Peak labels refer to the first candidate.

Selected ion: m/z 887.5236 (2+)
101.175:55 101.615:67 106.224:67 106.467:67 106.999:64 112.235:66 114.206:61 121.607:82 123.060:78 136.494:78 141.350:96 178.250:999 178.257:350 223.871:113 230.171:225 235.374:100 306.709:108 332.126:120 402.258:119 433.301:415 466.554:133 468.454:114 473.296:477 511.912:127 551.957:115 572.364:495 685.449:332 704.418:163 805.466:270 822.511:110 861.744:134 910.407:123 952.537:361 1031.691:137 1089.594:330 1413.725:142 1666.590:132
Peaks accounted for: 230.17 [whole tag], 402.26 [b2], 433.30 [y2], 473.30 [b3], 572.36 [b4], 685.45 [b5], 704.42 [y5], 805.47 [y6], 822.51 [b6], 952.54 [y7], 1089.59 [y8]
Proposed sequence: (tmt)-ATAVLHFTGVDGK(tmt)
Posterior probability: 99%
Runners-up: none close
Modified residues: a TMT 6/10/11-plex tag on the N-terminus and a TMT 6/10/11-plex tag on K13
Elemental formula: C75[13C]8H134N18[15N]2O22
Intensity explained: 47%
Backbone bonds with an ion: 8 of 12
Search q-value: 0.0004
Protein match: Baseplate J family protein (Dhaf_4812, B8FZ55)
Protein positions: 81-93
Organism: Desulfitobacterium hafniense

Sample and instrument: organism=Desulfitobacterium hafniense DCB-2. Sample details: strain: DCB-2; material: cells; extract: OFF-Gel peptide fraction; fraction: 09. Peptides were produced with trypsin as the protease. Acquisition details: instrument Orbitrap Fusion Lumos, fragmentation HCD.